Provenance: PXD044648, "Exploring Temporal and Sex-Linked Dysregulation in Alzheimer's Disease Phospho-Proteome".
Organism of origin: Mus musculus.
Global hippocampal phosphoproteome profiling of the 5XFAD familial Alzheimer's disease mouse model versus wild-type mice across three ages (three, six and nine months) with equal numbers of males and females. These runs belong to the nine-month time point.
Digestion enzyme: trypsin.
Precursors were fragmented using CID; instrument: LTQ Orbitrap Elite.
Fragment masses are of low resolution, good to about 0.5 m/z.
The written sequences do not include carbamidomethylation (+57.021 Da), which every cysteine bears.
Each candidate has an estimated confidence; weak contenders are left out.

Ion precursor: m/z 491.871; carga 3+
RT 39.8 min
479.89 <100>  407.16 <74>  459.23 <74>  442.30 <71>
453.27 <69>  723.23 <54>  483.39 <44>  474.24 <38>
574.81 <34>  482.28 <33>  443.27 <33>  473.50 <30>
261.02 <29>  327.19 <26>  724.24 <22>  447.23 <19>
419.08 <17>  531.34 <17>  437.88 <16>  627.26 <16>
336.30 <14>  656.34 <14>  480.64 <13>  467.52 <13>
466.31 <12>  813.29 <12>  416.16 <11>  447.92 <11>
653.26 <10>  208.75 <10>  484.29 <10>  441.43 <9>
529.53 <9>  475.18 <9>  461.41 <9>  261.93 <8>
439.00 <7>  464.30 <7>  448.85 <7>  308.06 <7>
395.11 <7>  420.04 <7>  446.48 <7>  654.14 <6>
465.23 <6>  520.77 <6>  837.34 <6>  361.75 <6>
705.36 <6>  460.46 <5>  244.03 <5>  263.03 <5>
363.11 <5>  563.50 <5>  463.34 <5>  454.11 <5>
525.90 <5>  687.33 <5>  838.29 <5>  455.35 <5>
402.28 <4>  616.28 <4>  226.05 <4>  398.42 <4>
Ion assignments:
y(4)+	416.16
y(4)++	208.75
b(3)+	308.06
b(4)+	395.11
b(5)+	482.28
b(8)+	723.23
y(7)-H3PO4+	653.26
y(7)-H3PO4++	327.19
y(11)-H2O++	531.34
y(13)-H3PO4++	616.28
y(13)-H2O++	656.34
y(10)-H3PO4++ or y(9)++	447.92
b(12)-H3PO4++ or b(11)++	529.53
precursor-H3PO4+++	459.23
b(8)+ iso1	724.24
Peptide call: SGYSSPGSPGT(ph)PGSR (fair, 75%) or SGYSSPGS(ph)PGTPGSR (speculative, 20%)
Species: Mus musculus | Observed mass: 1472.591 Da